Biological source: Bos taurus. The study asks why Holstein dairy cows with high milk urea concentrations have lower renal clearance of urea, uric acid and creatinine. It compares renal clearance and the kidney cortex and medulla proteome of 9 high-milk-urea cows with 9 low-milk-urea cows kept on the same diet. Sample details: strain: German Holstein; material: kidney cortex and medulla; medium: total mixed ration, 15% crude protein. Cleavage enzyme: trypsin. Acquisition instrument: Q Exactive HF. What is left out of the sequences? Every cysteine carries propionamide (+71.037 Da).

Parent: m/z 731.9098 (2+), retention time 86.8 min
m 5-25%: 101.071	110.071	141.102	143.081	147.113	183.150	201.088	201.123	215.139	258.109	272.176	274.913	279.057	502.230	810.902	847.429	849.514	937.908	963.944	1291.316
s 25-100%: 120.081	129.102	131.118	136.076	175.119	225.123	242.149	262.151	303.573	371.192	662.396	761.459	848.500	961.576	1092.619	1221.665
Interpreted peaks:
m/z 175.119: y1 +R
m/z 662.396: y6
m/z 761.459: y7 +V
m/z 848.500: y8 +S
m/z 961.576: y9 +L
m/z 1092.619: y10 +M
m/z 1221.665: y11 +E
m/z 242.149: b2 +LQ
m/z 371.192: b3 +E
m/z 502.230: b4 +M
m/z 225.123: b2-NH3
m/z 201.123: int(LS)
m/z 258.109: int(QE)
m/z 101.071: Q immonium
m/z 120.081: F immonium
Top hit: LQEMLSVGLGFLR [99%]
Mods: none
Theoretical neutral mass: 1461.8014 Da
Precursor mass error: +2.5 ppm
Intensity explained: 60%
Bond coverage: 7 of 12
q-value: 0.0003
Organism: Bos taurus
Residues the ladder does not order: L1-Q2, G8-L12